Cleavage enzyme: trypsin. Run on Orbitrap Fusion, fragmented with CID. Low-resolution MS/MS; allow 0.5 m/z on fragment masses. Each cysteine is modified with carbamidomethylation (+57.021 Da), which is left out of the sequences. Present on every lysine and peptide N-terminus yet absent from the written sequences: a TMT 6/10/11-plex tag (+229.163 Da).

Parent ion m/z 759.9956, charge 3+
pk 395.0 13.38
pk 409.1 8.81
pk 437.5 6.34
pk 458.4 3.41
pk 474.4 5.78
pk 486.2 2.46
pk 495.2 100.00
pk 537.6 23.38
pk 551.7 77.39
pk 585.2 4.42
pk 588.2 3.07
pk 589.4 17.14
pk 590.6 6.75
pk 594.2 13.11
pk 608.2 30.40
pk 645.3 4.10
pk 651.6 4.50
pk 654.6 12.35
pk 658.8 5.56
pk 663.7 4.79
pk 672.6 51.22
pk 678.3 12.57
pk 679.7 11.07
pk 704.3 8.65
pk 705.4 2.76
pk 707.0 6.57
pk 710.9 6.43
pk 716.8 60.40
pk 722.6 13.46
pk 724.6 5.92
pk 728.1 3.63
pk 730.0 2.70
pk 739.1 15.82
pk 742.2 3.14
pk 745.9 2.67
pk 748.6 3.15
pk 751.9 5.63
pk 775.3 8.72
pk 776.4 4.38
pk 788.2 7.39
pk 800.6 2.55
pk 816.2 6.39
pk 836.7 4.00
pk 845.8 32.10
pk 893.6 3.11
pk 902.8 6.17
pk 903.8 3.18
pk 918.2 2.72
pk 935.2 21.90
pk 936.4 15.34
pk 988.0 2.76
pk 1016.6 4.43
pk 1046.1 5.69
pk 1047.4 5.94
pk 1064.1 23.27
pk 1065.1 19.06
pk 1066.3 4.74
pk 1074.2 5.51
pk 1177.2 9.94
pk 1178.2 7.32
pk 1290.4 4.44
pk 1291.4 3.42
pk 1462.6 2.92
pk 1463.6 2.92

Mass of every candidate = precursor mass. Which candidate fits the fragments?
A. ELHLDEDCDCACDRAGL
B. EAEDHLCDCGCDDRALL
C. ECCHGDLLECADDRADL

C

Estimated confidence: 0.99
Fragment ions: 704.3 y6; 775.3 y7; 935.2 y8; 1064.1 y9; 1177.2 y10; 1462.6 y13; 816.2 b4; 409.1 b4^2; 551.7 b7^2; 608.2 b8^2; 672.6 b9^2; 845.8 b12^2; 902.8 b13^2; 654.6 b14^3; 678.3 b15^3; 722.6 y13-H2O^2; 589.4 y5 or y10^2; 705.4 y6 M+1; 776.4 y7 M+1; 1065.1 y9 M+1; 1178.2 y10 M+1; 1463.6 y13 M+1